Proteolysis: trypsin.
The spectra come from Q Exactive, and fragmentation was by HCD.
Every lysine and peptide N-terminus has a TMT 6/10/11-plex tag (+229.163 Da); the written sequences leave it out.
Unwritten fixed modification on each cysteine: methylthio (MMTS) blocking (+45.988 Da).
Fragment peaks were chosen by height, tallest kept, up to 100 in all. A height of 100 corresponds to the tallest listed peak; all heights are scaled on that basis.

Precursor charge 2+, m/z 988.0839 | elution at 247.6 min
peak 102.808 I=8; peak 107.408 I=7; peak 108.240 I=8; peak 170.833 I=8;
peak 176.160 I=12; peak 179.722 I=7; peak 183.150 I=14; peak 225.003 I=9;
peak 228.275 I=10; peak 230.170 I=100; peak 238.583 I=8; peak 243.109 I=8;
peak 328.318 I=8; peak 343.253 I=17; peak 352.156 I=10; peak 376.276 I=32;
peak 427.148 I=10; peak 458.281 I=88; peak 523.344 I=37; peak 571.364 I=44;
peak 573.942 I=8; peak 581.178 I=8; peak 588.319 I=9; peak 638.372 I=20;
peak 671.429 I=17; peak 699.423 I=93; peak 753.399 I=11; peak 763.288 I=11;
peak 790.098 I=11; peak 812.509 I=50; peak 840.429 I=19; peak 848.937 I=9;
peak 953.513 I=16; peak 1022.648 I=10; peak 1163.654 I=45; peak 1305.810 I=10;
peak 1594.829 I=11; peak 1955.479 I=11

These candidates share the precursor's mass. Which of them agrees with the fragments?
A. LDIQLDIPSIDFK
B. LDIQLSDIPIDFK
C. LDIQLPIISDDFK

C, sequence LDIQLPIISDDFK. Match counts for b and y ions: 9 for A, 9 for B and 13 for C.

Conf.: 99%
Fragment annotation: 376.276: y1, 523.344: y2, 638.372: y3, 753.399: y4, 840.429: y5, 953.513: y6, 1163.654: y8, 343.253: b1, 458.281: b2, 571.364: b3, 699.423: b4, 812.509: b5, 1022.648: b7, 671.429: a4, 230.170: whole tag